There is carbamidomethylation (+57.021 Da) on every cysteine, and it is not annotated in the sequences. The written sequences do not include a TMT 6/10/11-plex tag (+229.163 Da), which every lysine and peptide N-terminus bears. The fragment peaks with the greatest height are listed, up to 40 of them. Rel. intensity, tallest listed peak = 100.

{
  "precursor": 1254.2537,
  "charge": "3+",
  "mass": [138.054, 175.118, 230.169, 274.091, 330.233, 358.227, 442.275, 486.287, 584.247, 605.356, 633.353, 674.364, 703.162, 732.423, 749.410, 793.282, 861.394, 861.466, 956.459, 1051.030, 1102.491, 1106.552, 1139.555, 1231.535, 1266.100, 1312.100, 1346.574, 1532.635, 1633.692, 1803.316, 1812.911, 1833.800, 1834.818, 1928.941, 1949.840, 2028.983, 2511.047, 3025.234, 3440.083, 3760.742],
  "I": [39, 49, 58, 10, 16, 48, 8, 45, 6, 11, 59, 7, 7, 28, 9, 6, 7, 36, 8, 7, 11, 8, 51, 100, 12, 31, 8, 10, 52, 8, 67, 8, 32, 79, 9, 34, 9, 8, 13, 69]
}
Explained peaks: 1231.535 y9, 3760.742 precursor, 1812.911 b11, 633.353 b3, 230.169 intact tag, 1633.692 y12, 1139.555 b7, 175.118 y1, 358.227 b1, 486.287 b2, 861.466 b5, 2028.983 b13, 732.423 b4, 330.233 a1, 1102.491 y8, 605.356 a3, 1532.635 y11, 1833.800 y14, 1106.552 b15-17^2, 1346.574 y10, 674.364 internal-DKNS, 584.247 y4
Matches:
- QQFVEYDKNSDDTVTWDEYNIQMYDR | confident
Modifications: only the fixed ones | Elemental formula: C160[13C]8H244N38[15N]2O56S | Theoretical neutral mass: 3759.7405 Da | Share of listed intensity explained: 72% | Bond coverage: 16 of 25 | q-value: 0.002 | Neutral mass: 3759.739 Da

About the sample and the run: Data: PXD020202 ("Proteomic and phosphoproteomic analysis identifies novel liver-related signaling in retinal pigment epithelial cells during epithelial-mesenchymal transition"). Derived from Homo sapiens. Experimental condition: strain: hiPSC-derived retinal pigment epithelium (from IMR-90 fibroblast iPSCs); material: cells. Digest: trypsin. Source instrument: Q Exactive. Processing: isotope clusters collapsed and converted to charge 1; other peaks left as measured.